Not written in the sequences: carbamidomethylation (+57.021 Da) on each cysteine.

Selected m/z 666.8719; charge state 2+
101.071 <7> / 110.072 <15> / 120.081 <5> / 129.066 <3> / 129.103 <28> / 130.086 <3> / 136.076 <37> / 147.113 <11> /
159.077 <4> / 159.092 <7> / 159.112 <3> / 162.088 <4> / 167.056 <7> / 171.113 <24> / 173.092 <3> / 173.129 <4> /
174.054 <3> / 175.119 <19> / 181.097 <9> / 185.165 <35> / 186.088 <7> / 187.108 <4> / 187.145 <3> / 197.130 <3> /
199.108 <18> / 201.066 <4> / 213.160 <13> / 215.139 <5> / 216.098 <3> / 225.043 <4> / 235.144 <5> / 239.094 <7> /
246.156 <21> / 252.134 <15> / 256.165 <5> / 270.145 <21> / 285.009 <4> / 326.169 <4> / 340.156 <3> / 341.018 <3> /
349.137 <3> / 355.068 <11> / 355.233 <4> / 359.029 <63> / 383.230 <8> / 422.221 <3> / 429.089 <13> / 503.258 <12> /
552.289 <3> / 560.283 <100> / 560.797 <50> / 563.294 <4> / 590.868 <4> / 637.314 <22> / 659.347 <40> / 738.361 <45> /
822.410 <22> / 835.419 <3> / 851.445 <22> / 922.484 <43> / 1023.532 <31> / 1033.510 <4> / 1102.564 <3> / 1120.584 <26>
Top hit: VIPTALTGSASSTK 99%
Mods: none
Molecular formula: C57H101N15O21
Theoretical neutral mass: 1331.7296 Da
Precursor mass error: -0.3 ppm
Share of listed intensity explained: 41%
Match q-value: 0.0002
Species: Trypanosoma brucei
Precursor neutral mass: 1331.729 Da
Residues whose order the peaks leave open: V1-I2, G8-A10, S11-T13
Identified fragments:
y12++	560.797
y8	738.361
y10	922.484
a2	185.165
y11	1023.532
y1-H2O	129.103
y12	1120.584
y9	851.445
y7	637.314
int(PTA)	270.145
int(PTA-H2O)	252.134
b2	213.160
y1	147.113
int(IPTA)	383.230
int(GSA)	216.098
y12-H2O	1102.564
y4	422.221
y1-NH3	130.086

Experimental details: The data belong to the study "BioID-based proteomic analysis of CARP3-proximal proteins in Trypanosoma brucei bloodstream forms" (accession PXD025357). Biological source: Trypanosoma brucei. The sample: material: cells; time: bloodstream form. The proteins underwent trypsin digestion. The instrument used was Q Exactive. These are deconvoluted peaks, so an ion of higher charge, the precursor included, can appear at its 1+ m/z.